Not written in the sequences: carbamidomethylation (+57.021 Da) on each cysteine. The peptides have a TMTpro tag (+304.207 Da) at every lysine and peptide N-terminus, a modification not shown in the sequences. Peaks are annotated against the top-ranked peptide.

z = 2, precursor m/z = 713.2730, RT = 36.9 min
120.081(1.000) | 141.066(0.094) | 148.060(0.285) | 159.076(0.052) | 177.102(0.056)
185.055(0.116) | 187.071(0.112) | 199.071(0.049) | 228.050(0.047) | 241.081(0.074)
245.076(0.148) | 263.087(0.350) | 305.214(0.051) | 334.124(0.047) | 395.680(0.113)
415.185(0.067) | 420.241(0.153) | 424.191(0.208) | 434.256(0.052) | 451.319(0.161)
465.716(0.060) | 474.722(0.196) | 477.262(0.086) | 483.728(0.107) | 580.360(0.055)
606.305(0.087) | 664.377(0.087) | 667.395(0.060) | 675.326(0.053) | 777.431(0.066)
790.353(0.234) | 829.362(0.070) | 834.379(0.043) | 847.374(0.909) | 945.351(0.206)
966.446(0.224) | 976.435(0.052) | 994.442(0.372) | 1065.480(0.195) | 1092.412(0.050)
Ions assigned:
  120.08 imm(F)
  148.06 y1
  159.08 int. GE-CO
  187.07 int. GE
  245.08 y2-H2O
  263.09 y2
  305.21 tag ion
  334.12 y3
  420.24 b1
  477.26 b2
  606.31 b3
  675.33 b4-H3PO4
  790.35 b5-H3PO4
  847.37 b6-H3PO4
  945.35 b6
  994.44 b7-H3PO4
  1065.48 b8-H3PO4
  1092.41 b7
Call: DGES(ph)DGFADE (prob. 99%)
Elemental formula: C49[13C]7H82N11[15N]2O28P; Theoretical neutral mass: 1424.5305 Da; Mass error: +0.6 ppm; Explained intensity: 68%; Backbone bonds with an ion: 7 of 9; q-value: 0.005; Precursor neutral mass: 1424.531 Da; Termini: one end was not made by the enzyme

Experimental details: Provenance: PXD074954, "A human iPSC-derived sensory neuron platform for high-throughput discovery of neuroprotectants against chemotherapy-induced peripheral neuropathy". The sample under study is from Homo sapiens. Sample conditions: run type: fraction series; extract: Fe-NTA phosphopeptide enrichment; fraction: 5. Digest: trypsin. MS/MS on Orbitrap Ascend, fragmentation by HCD.